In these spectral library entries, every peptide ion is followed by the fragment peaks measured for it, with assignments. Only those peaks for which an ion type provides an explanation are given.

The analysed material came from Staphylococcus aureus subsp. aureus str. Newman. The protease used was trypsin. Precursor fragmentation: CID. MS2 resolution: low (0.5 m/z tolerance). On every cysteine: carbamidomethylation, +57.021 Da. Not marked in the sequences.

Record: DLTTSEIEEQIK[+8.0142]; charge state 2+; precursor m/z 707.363
[312.23, 9] (b3-H2O),[330.23, 15] (b3),[396.36, 15] (y3),[413.18, 23] (b4-H2O),
[500.28, 13] (b5-H2O),[507.45, 10] (y4-H2O),[525.40, 45] (y4),[584.43, 41] (y10-H2O²⁺),
[593.35, 76] (y10²⁺),[629.42, 25] (b6-H2O),[636.52, 8] (y5-H2O),[647.39, 23] (b6),
[654.47, 89] (y5),[698.30, 88] (p-H2O²⁺),[742.47, 26] (b7-H2O),[749.57, 16] (y6-H2O),
[750.53, 22] (y6-NH3),[760.41, 29] (b7),[767.56, 95] (y6),[871.53, 14] (b8-H2O),
[878.57, 30] (y7-H2O),[889.52, 33] (b8),[896.60, 62] (y7),[965.66, 9] (y8-H2O),
[983.65, 100] (y8),[1000.57, 12] (b9-H2O),[1018.57, 18] (b9),[1084.62, 65] (y9),
[1146.67, 17] (b10),[1185.78, 45] (y10),[1259.68, 75] (b11)
ID confidence: near certain, 99%

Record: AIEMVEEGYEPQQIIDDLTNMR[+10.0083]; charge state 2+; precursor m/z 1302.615
[644.48, 3] (y5),[673.41, 3] (b6),[759.45, 5] (y6),[802.48, 4] (b7),
[856.52, 4] (y7-H2O),[859.49, 3] (b8),[874.42, 13] (y7),[987.59, 18] (y8),
[1022.53, 9] (b9),[1100.78, 10] (y9),[1133.53, 3] (b10-H2O),[1151.59, 20] (b10),
[1228.87, 3] (y10),[1267.55, 12] (y21²⁺),[1453.93, 100] (y12),[1454.87, 3] (y12+i),
[1486.82, 3] (b13-H2O),[1564.96, 2] (y13-H2O),[1582.84, 28] (y13),[1730.98, 10] (b15),
[1746.05, 4] (y14),[1803.06, 17] (y15),[1932.09, 3] (y16)
ID confidence: near certain, 99%

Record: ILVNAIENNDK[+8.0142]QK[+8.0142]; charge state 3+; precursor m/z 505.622
[199.12, 5] (a2),[227.13, 5] (b2),[493.22, 3] (b5-H2O),[538.44, 2] (y9²⁺),
[595.37, 13] (y10²⁺),[644.90, 100] (y11²⁺),[701.52, 15] (y12²⁺)
ID confidence: near certain, 99%

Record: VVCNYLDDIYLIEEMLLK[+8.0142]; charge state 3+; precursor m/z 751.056
[512.34, 21] (y4),[628.28, 59] (b10²⁺),[641.30, 40] (y5),[684.90, 100] (b11²⁺),
[770.46, 71] (y6),[870.29, 89] (b14²⁺),[883.50, 72] (y7),[890.22, 20] (y14²⁺),
[936.01, 72] (b15²⁺),[979.31, 50] (b8),[992.67, 74] (b16²⁺),[996.57, 38] (y8),
[1048.93, 43] (b17²⁺),[1092.48, 46] (b9),[1159.76, 31] (y9),[1255.66, 61] (b10)
ID confidence: near certain, 99%

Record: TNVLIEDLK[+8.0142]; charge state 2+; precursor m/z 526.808
[216.02, 34] (b2),[268.13, 6] (y2),[287.11, 2] (a3),[315.15, 28] (b3),
[383.24, 18] (y3),[384.26, 1] (y3+i),[400.28, 4] (a4),[411.21, 13] (b4-NH3),
[412.25, 1] (b4-NH3+i),[428.20, 14] (b4),[512.29, 31] (y4),[513.30, 3] (y4+i),
[517.69, 9] (p-H2O²⁺),[541.40, 5] (b5),[625.39, 70] (y5),[653.44, 2] (b6-NH3),
[670.48, 4] (b6),[738.50, 100] (y6),[739.42, 2] (y6+i),[785.47, 8] (b7),
[837.56, 61] (y7),[838.61, 1] (y7+i),[898.59, 4] (b8),[951.63, 2] (y8)
ID confidence: near certain, 99%

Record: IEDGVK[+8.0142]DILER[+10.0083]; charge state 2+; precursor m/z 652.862
[215.16, 5] (a2),[243.10, 4] (b2),[314.22, 5] (y2),[358.29, 3] (b3),
[415.19, 3] (b4),[427.33, 7] (y3),[474.33, 39] (y8²⁺),[486.36, 7] (a5),
[531.87, 100] (y9²⁺),[540.40, 34] (y4),[541.42, 3] (y4+i),[587.38, 19] (y10-H2O²⁺),
[596.23, 33] (y10²⁺),[643.76, 19] (p-H2O²⁺),[655.48, 5] (y5),[747.39, 5] (b7-H2O),
[765.45, 14] (b7),[766.60, 3] (b7+i),[773.44, 3] (y6-H2O),[791.54, 54] (y6),
[792.64, 5] (y6+i),[878.51, 5] (b8),[890.72, 5] (y7),[947.65, 21] (y8),
[1062.70, 21] (y9),[1063.62, 5] (y9+i),[1120.69, 8] (b10)
ID confidence: near certain, 99%